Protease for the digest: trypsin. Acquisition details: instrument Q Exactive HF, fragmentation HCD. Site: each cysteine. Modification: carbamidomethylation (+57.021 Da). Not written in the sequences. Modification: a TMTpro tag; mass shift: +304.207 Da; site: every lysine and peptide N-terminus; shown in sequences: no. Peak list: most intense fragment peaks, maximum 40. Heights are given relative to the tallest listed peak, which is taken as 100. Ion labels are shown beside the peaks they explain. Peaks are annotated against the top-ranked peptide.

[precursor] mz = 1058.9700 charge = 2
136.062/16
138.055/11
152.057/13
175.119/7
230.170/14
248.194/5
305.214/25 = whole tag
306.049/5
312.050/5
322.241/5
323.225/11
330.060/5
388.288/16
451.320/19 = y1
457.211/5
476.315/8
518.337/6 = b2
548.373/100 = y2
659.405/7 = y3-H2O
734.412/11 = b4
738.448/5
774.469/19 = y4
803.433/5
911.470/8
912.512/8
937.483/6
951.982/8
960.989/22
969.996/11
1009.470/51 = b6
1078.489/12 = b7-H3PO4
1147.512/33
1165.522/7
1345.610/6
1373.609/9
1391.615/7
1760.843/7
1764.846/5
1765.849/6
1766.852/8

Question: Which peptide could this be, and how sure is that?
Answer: GRSECDS[+79.9663]S[+79.9663]PEPK [0.99]

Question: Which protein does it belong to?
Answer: Serine/arginine repetitive matrix protein 2 (Srrm2, Q8BTI8), residues 1432 to 1443.